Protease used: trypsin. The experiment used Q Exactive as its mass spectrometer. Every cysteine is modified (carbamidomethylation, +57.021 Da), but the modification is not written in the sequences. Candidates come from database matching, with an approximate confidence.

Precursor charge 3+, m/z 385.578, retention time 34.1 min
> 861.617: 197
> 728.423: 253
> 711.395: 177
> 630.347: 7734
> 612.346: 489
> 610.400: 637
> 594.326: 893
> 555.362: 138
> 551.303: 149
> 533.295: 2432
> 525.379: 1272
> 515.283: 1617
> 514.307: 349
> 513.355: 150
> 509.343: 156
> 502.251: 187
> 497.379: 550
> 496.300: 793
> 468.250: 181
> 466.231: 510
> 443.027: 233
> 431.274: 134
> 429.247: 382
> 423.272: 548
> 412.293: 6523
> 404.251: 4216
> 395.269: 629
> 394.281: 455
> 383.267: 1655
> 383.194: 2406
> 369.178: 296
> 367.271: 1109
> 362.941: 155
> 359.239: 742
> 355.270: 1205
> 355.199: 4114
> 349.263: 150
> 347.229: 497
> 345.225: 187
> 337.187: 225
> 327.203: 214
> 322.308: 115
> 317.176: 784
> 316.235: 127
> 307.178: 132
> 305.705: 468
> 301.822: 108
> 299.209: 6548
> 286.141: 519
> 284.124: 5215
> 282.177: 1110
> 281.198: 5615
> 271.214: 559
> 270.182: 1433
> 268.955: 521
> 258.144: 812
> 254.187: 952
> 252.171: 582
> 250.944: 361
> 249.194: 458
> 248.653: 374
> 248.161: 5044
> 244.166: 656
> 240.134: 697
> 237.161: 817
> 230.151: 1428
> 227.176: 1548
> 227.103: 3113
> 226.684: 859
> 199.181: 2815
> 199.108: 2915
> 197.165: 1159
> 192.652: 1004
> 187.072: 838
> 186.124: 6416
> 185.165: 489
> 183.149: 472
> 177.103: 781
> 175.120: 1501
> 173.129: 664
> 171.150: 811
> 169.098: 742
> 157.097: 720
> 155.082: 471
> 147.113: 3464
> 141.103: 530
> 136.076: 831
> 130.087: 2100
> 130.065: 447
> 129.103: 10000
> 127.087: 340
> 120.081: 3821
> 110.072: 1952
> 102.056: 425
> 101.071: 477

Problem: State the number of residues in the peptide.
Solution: The peptide is 11 residues long.

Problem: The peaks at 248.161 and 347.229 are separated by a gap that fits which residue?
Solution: Gap of 99.068 observed, consistent with residue mass 99.068 for valine (V).

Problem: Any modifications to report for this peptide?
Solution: Nope.

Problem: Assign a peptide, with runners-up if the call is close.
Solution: GKIIIPEGVTK (0.99)

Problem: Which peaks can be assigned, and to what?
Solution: [(147.11, "y1"), (248.16, "y2"), (347.23, "y3"), (404.25, "y4"), (533.30, "y5"), (630.35, "y6"), (186.12, "b2"), (299.21, "b3"), (412.29, "b4"), (525.38, "b5"), (129.10, "y1-H2O"), (130.09, "y1-NH3"), (230.15, "y2-H2O"), (515.28, "y5-H2O"), (258.14, "y5-H2O(2+)"), (169.10, "b2-NH3"), (281.20, "b3-H2O"), (141.10, "b3-H2O(2+)"), (394.28, "b4-H2O"), (395.27, "b4-NH3"), (254.19, "b5-H2O(2+)"), (496.30, "b10-NH3(2+)"), (271.21, "a3"), (497.38, "a5"), (157.10, "GV internal"), (187.07, "EG internal"), (199.11, "PE-CO internal"), (199.18, "II-CO internal"), (227.10, "PE internal"), (227.18, "II internal"), (284.12, "PEG internal"), (286.14, "EGV internal"), (355.27, "KII internal"), (383.19, "PEGV internal"), (102.06, "E immonium")]

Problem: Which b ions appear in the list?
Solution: b2, b3, b4 and b5.

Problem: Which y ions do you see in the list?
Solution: y1, y2, y3, y4, y5 and y6.

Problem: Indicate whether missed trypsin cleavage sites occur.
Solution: 1, after K2.